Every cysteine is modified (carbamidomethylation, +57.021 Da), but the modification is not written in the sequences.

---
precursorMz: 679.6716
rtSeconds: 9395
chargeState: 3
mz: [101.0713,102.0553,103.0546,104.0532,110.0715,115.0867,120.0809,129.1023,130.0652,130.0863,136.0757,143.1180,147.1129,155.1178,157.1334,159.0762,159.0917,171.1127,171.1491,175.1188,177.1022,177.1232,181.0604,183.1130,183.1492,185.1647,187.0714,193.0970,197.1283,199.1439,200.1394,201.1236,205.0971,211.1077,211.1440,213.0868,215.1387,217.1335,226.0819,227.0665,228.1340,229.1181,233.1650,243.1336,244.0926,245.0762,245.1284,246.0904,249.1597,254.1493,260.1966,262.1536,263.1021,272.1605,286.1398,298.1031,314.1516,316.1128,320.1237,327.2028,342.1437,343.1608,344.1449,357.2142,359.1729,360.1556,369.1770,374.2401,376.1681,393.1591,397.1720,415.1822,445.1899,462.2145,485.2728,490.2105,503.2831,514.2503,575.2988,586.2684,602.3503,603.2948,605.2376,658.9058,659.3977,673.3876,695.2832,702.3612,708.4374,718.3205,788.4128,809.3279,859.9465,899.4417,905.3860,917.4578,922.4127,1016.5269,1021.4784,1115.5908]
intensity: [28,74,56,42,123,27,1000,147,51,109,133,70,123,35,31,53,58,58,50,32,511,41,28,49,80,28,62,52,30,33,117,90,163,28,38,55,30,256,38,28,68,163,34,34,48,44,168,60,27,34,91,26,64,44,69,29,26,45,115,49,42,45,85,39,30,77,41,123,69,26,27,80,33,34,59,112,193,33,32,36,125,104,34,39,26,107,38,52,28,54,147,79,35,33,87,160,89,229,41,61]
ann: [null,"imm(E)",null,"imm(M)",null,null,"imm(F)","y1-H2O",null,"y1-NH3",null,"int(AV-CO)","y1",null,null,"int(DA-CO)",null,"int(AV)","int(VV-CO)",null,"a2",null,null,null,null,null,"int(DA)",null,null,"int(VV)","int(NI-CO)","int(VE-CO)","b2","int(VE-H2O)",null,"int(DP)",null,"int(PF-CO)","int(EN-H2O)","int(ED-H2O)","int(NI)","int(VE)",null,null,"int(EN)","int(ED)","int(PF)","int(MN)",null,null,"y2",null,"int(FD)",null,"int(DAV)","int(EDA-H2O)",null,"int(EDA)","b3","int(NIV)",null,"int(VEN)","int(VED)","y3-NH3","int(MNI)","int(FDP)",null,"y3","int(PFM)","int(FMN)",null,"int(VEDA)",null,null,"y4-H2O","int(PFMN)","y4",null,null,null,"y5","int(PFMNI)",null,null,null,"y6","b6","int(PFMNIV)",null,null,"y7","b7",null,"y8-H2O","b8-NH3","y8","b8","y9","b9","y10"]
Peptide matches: {"GFDPFMNIVVEDAVENLK": "99%"}
Modifications: none
Precursor mass error: +0.2 ppm
Explained intensity: 79%
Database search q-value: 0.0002
Protein: Small nuclear ribonucleoprotein G (bma-snr-7, A0A0I9N7Z1)
Position in protein: 33-50
Protein's organism: Brugia malayi
Observed mass: 2035.993 Da
Order not fixed by the main ion series: G1-F2, P4-M6

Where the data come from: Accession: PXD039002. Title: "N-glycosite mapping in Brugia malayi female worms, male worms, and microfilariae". Material from Brugia malayi was analysed. Recorded for this sample: material: microfilariae; time: microfilariae; treatment: PNGase F deglycosylation in 18O water; extract: total tryptic peptides (no enrichment). The peptides result from digestion with trypsin. Run on Q Exactive, fragmented with HCD.